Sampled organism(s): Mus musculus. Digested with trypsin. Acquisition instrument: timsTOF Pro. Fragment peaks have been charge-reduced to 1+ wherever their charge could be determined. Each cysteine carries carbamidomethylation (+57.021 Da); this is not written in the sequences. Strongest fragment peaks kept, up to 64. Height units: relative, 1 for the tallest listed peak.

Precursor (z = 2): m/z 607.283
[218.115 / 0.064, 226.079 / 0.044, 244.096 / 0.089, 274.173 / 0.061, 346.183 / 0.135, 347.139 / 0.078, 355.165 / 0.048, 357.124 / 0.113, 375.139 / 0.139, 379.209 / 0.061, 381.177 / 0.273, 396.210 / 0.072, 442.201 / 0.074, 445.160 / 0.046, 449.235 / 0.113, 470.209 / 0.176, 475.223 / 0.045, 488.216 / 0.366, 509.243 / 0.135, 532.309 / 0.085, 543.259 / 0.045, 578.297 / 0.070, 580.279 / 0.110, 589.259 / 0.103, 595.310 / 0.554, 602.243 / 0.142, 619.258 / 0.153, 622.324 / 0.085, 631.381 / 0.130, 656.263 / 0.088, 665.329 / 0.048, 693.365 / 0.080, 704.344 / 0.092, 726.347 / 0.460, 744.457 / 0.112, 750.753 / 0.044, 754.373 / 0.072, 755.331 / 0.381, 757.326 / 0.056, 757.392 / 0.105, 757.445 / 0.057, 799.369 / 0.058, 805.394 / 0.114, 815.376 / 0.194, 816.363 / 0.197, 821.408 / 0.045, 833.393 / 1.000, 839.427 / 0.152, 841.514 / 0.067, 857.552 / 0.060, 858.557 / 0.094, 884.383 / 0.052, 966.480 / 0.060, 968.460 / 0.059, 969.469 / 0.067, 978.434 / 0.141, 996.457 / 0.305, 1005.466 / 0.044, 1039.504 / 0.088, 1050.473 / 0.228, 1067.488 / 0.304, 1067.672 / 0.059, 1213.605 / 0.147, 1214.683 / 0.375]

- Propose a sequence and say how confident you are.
  #1 ENMLMK[hydroxyisobutyryl]YAQ - 0.90

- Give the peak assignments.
  218.115 -> y(2) | 226.079 -> b(2)-H2O | 244.096 -> b(2) | 346.183 -> int MK[hydroxyisobutyryl] | 347.139 -> a(3) | 355.165 -> y(5)-NH3^2 | 357.124 -> b(3)-H2O | 375.139 -> b(3) | 381.177 -> y(3) | 470.209 -> b(4)-H2O | 488.216 -> b(4) | 509.243 -> int MK[hydroxyisobutyryl]Y | 580.279 -> int MK[hydroxyisobutyryl]YA | 595.310 -> y(4) | 602.243 -> b(5)-NH3 | 619.258 -> b(5) | 622.324 -> int LMK[hydroxyisobutyryl]Y | 726.347 -> y(5) | 805.394 -> a(6) | 815.376 -> b(6)-H2O | 816.363 -> b(6)-NH3 | 833.393 -> b(6) | 839.427 -> y(6) | 968.460 -> a(7) | 969.469 -> a(7) 13C | 978.434 -> b(7)-H2O | 996.457 -> b(7) | 1039.504 -> a(8) | 1050.473 -> b(8)-NH3 | 1067.488 -> b(8)

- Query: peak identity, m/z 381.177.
  Peak m/z 381.177 -> y(3): the last 3 residues (YAQ), charge 1+.